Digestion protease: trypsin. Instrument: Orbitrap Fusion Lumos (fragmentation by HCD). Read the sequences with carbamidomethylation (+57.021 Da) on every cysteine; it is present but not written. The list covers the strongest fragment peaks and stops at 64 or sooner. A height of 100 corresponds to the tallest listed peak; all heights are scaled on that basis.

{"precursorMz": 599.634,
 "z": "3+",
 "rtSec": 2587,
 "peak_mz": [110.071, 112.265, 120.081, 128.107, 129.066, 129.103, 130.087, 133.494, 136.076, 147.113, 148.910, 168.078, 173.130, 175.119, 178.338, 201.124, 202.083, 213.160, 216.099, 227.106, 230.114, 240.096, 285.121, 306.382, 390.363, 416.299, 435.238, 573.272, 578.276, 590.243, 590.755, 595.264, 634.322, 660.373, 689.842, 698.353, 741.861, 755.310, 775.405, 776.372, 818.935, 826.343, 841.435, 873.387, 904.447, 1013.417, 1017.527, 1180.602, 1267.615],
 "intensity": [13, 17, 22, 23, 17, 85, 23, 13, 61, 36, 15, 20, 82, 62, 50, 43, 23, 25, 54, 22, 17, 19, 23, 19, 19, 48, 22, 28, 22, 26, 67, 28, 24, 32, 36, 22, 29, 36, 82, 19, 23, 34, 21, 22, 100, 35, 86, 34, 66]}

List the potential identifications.
VTNSQSYLQ[Deamidated]DEDLRK
Estimated probability: 99%

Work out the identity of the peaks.
  904.45 y7
  1017.53 y8
  129.10 y1-H2O
  775.41 y6
  173.13 a2
  1267.62 y10
  136.08 imm(Y)
  216.10 int TN
  416.30 y3
  201.12 b2
  689.84 y11-NH3²⁺
  147.11 y1
  1180.60 y9
  660.37 y5
  741.86 y12²⁺
  634.32 y10²⁺
  130.09 y1-NH3
  202.08 int NS
  698.35 y11²⁺